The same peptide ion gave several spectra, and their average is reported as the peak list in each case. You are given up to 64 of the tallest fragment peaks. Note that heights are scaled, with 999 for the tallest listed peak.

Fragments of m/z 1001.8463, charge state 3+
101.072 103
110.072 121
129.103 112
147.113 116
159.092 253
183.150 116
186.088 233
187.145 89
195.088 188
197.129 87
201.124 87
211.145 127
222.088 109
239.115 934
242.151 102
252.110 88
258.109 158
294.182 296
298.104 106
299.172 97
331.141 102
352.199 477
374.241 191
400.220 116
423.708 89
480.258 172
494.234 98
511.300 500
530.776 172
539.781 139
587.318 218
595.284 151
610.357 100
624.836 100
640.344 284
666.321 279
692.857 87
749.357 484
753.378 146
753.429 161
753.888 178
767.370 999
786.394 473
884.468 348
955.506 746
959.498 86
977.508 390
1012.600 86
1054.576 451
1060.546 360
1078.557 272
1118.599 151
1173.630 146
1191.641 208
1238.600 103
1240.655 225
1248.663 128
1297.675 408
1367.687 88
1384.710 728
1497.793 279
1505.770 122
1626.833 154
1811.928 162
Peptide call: THLQDATPLTLGQ[+0.9840]EISGWVAMLEHNLK [99%]
PTMs: deamidation on Q13
Molecular formula: C133H211N35O42S
Protein's organism: Escherichia coli
Stretches of unproven order: T1-H2, P8-L9, N25-L26
Annotation: immonium Q (101.072) | immonium H (110.072) | y1-H2O (129.103) | y1 (147.113) | immonium W (159.092) | int(PL-CO) (183.150) | int(IS) (201.124) | int(PL) (211.145) | b2 (239.115) | int(LQ) (242.151) | int(HN) (252.110) | int(SGW) (331.141) | b3 (352.199) | y3 (374.241) | b8-H2O^2 (423.708) | b4 (480.258) | int(HLQD) (494.234) | y4 (511.300) | b10-H2O^2 (530.776) | b10^2 (539.781) | b11-H2O^2 (587.318) | b5 (595.284) | b12^2 (624.836) | y5 (640.344) | b6 (666.321) | y12^2 (692.857) | b7-H2O (749.357) | y6 (753.429) | b7 (767.370) | y7 (884.468) | y8 (955.506) | b9-H2O (959.498) | b9 (977.508) | y9 (1054.576) | b20^2 (1060.546) | b10 (1078.557) | b11-H2O (1173.630) | b11 (1191.641) | b23-NH3^2 (1238.600) | y10 (1240.655) | b12 (1248.663) | y11 (1297.675) | y12-NH3 (1367.687) | y12 (1384.710) | y13 (1497.793) | y14 (1626.833)

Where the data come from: Sample from Escherichia coli. The fragmentation method was HCD.